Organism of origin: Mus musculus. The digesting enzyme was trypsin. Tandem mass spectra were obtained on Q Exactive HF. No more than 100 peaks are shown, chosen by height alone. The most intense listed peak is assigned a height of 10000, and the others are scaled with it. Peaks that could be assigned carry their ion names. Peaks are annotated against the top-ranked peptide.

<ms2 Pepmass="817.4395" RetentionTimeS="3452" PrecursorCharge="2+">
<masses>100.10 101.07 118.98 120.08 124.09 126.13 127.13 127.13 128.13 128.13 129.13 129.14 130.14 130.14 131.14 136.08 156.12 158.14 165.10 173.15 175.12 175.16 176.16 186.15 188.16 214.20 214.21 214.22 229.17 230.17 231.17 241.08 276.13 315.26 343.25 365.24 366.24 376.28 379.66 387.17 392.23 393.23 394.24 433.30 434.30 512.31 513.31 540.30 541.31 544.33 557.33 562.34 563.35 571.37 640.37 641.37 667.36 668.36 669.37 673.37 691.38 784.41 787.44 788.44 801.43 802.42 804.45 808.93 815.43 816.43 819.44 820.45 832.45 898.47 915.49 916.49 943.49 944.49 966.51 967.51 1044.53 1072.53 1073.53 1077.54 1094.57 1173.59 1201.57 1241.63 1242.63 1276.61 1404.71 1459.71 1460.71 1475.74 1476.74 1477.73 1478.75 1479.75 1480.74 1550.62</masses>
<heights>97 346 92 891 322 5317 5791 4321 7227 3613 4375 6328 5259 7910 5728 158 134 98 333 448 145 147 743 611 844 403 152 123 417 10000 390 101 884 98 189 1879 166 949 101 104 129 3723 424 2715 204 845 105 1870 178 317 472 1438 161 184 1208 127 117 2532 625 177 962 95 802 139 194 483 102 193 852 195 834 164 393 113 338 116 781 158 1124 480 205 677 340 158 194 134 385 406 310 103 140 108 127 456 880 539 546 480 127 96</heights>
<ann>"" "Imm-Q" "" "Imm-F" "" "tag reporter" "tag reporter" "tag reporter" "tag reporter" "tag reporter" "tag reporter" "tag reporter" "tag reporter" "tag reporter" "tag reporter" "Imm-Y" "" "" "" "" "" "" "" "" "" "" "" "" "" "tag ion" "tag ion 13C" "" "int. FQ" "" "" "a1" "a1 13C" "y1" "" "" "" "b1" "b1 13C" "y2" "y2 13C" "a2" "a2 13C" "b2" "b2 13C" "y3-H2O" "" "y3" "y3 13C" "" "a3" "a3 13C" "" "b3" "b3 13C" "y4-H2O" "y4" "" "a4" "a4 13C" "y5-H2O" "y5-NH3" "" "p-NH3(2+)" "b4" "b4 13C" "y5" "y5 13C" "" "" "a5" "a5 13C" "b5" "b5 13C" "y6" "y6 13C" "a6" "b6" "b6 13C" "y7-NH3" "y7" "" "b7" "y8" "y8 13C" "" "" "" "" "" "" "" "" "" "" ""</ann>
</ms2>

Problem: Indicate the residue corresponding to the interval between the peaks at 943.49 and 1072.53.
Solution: Measured gap 129.04 versus residue mass 129.04: a match to glutamate (E).

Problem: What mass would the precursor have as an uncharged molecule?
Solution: First m/z − 1.00728, then × 2: 1632.864 Da.

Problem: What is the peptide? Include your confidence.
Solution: [+229.1629]-YFQFQEEGK[+229.1629]
Est. probability: 99%